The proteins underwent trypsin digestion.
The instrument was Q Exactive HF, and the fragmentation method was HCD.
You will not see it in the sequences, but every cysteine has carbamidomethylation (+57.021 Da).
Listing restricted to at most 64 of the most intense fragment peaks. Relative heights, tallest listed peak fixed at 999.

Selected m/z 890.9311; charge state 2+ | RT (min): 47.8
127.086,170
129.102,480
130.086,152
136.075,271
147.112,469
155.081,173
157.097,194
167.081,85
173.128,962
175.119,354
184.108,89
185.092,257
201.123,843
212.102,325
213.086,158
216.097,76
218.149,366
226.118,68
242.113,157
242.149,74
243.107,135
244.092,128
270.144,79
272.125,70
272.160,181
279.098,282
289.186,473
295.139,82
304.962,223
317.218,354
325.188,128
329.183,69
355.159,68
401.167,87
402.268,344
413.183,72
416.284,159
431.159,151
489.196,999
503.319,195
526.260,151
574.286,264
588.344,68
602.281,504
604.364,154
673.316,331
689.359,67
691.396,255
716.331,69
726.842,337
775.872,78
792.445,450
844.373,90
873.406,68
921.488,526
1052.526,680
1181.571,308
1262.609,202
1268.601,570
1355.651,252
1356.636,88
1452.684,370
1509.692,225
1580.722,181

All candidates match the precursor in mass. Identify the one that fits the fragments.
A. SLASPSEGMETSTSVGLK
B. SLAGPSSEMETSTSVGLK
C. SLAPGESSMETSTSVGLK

Choice B, SLAGPSSEMETSTSVGLK. The number of matched b and y ions is 13 for A, 17 for B and 14 for C.

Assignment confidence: confident, 99%
Peak assignments: 147.112 -> y1 | 317.218 -> y3 | 416.284 -> y4 | 503.319 -> y5 | 604.364 -> y6 | 691.396 -> y7 | 792.445 -> y8 | 921.488 -> y9 | 1052.526 -> y10 | 1181.571 -> y11 | 1268.601 -> y12 | 1452.684 -> y14 | 726.842 -> y14(2+) | 1509.692 -> y15 | 201.123 -> b2 | 272.160 -> b3 | 329.183 -> b4 | 129.102 -> y1-18 | 130.086 -> y1-17 | 173.128 -> a2 | 127.086 -> internal-GP-28 | 155.081 -> internal-GP | 157.097 -> internal-VG | 167.081 -> internal-PS-18 | 185.092 -> internal-PS | 226.118 -> internal-AGP | 242.113 -> internal-GPS | 242.149 -> internal-LAG | 272.125 -> internal-PSS | 401.167 -> internal-PSSE